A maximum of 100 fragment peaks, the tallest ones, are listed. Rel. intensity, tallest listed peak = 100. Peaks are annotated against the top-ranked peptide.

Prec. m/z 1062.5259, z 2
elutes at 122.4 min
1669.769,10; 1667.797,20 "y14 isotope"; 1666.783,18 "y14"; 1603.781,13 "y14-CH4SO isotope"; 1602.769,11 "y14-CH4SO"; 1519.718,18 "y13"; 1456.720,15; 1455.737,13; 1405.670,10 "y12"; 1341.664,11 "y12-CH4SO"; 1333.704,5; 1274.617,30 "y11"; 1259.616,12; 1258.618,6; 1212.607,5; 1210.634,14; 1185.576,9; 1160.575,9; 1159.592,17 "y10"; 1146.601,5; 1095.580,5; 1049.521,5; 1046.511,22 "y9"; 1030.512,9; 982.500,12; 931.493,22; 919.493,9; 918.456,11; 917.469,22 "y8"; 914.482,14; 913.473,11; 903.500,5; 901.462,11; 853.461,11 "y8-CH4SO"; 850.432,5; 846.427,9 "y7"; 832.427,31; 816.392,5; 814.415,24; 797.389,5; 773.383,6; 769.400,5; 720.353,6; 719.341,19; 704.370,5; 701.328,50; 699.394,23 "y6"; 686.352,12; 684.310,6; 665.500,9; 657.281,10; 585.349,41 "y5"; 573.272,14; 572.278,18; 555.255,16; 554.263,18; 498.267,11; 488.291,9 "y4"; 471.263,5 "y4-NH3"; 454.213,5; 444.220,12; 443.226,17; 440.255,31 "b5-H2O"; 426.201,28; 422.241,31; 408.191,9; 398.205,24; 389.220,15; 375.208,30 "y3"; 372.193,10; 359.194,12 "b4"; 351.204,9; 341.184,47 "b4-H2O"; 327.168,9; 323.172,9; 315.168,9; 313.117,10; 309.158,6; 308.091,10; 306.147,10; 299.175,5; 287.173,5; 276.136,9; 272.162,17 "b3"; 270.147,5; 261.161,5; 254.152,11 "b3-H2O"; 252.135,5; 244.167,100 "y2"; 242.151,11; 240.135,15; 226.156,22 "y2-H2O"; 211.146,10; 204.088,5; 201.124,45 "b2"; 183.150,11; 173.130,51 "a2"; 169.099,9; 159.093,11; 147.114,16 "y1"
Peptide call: SIASVFNMDLEAM[Oxidation]NPIMPK (good, 90%)
PTMs: oxidation on M13 | Chemical formula: C92H150N22O29S3 | Organism: Ixodes scapularis

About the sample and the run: Species listed for the study: Ixodes scapularis and Oryctolagus cuniculus. Protein digestion was performed with trypsin. Acquired on Q Exactive HF.